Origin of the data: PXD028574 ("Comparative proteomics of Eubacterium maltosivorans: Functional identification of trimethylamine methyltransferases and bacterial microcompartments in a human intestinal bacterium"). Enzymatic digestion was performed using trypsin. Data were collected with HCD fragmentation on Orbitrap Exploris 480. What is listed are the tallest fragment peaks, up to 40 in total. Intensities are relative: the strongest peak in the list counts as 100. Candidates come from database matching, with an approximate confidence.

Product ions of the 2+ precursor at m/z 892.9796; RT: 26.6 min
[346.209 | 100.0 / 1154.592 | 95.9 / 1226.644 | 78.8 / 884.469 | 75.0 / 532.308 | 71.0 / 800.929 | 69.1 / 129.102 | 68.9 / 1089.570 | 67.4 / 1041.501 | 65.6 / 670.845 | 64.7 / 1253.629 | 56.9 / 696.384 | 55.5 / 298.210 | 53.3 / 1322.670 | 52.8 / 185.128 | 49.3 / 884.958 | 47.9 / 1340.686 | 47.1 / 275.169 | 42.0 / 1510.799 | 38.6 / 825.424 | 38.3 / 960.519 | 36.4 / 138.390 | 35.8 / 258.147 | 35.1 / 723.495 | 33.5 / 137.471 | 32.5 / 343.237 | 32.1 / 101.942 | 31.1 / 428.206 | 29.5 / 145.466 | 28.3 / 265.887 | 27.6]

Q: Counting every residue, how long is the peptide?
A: It has 16 residues.

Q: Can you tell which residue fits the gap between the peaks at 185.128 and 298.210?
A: Taking the difference yields 113.082, in agreement with leucine or isoleucine (L/I), residue mass 113.084.

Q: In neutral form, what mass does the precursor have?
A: Neutral mass = 2 × (m/z − 1.00728) = 1783.945 Da.

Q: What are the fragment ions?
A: 275.169 [y2 +QK]; 346.209 [y3 +A]; 532.308 [y5 +SV]; 960.519 [y9]; 1089.570 [y10 +E]; 1226.644 [y11 +H]; 800.929 [y14++ +LFN]; 185.128 [b2 +AI]; 298.210 [b3 +L]; 696.384 [b6 +FNH]; 825.424 [b7 +E]; 1041.501 [b9 +SE]; 1154.592 [b10 +I]; 1253.629 [b11 +V]; 1340.686 [b12 +S]; 670.845 [b12++]; 1510.799 [b14 +VA]; 129.102 [y1-H2O]; 258.147 [y2-NH3]; 1322.670 [b12-H2O]; 884.469 [parent-NH3++]

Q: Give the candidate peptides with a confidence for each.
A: AILFNHESEIVSVAQK [almost certain]

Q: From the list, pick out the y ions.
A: y2, y3, y5, y9, y10, y11 and y14.

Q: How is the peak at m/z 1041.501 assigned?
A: The signal at m/z 1041.501 corresponds to b9, namely the first 9 residues (AILFNHESE), charge 1+.

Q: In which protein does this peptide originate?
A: Glycerol kinase (glpK, A0A4P9C9B7), residues 18 to 33.